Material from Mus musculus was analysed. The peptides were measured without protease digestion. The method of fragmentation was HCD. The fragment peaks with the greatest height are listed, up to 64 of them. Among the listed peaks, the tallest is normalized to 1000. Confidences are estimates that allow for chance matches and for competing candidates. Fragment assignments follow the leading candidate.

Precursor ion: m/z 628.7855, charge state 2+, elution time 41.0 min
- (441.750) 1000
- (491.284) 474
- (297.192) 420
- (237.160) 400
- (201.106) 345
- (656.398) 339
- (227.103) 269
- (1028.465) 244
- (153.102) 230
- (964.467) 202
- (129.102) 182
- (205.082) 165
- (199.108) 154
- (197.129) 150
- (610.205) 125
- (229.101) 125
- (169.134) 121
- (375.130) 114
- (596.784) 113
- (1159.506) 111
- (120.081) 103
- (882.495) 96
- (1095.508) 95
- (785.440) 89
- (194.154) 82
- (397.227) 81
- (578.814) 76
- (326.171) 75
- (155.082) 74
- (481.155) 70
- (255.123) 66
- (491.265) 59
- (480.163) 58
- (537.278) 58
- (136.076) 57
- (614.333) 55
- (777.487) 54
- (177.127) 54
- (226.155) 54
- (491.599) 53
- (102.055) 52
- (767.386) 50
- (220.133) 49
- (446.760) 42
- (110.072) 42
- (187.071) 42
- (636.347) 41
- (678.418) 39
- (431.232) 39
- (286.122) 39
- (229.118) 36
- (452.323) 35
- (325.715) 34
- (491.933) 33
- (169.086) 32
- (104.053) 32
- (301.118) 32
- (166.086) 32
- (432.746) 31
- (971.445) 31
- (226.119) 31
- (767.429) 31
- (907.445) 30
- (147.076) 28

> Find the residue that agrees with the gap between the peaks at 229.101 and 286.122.
The residue matching the gap of 57.021 is glycine (G), residue mass 57.021.

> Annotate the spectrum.
166.086 y1 +F; 537.278 y4 +RQS; 636.347 y5 +V; 767.386 y6 +M; 971.445 y8 +GM[+15.9949]; 1028.465 y9 +G; 1159.506 y10 +M; 229.101 b2 +PM; 286.122 b3 +G; 907.445 y8-CH4SO; 964.467 y9-CH4SO; 1095.508 y10-CH4SO; 201.106 a2; 596.784 parent-CH4SO²⁺; 104.053 Imm-M; 120.081 Imm-F

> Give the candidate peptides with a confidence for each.
PMGGM[+15.9949]MVRQSF
Confidence: highly likely, 95%

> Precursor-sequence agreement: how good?
Since the calculated m/z is 628.7829, the error works out to +4.2 ppm.

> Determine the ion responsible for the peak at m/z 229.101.
That's b2 at m/z 229.101, in other words the first 2 residues (PM), charge 1+.